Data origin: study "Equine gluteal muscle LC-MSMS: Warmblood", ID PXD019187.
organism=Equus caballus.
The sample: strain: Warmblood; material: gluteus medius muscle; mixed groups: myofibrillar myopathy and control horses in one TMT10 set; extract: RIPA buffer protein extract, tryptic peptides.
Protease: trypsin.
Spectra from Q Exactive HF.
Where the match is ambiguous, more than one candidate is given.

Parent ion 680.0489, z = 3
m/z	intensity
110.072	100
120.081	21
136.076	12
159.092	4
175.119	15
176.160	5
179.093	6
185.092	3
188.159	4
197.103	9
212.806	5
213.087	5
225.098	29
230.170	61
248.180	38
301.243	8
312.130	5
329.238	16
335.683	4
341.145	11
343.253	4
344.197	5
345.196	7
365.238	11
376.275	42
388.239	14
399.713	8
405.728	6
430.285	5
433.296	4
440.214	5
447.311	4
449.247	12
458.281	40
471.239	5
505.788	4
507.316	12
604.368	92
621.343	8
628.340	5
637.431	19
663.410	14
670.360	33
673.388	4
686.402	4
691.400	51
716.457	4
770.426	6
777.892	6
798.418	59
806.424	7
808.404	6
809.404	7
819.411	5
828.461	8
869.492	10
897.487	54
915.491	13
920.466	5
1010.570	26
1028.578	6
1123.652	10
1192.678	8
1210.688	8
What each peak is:
* 110.072 = immonium H
* 185.092 = internal SP
* 197.103 = internal SH-CO
* 213.087 = internal PD
* 225.098 = internal SH
* 230.170 = cleaved tag
* 301.243 = a1
* 312.130 = internal SHS
* 329.238 = b1
* 341.145 = internal PDQ
* 376.275 = y1
* 405.728 = y5-H2O++
* 430.285 = a2
* 440.214 = internal PDQV
* 449.247 = y6-H2O++
* 458.281 = b2
* 505.788 = y7-H2O++
* 507.316 = y2
* 604.368 = y3
* 670.360 = b4
* 673.388 = y4-H2O
* 691.400 = y4
* 770.426 = a5
* 798.418 = b5
* 828.461 = y5
* 869.492 = a6
* 897.487 = b6
* 915.491 = y6
* 1010.570 = b7
* 1028.578 = y7
* 1123.652 = b8
* 1192.678 = b9-H2O
* 1210.688 = b9
Plausible peptides: {"(+229.16)-VEPDQVILSHSPMK(+229.16)": "99%"}
Formula: C85[13C]8H154N20[15N]2O26S | Precursor mass error: -4.2 ppm | Cleavages seen: 12 of 13 | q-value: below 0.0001 | From protein: Haloacid dehalogenase-like hydrolase domain-containing 5 (HDHD5, A0A5F5PVW1) | Residues the ladder does not order: P3-D4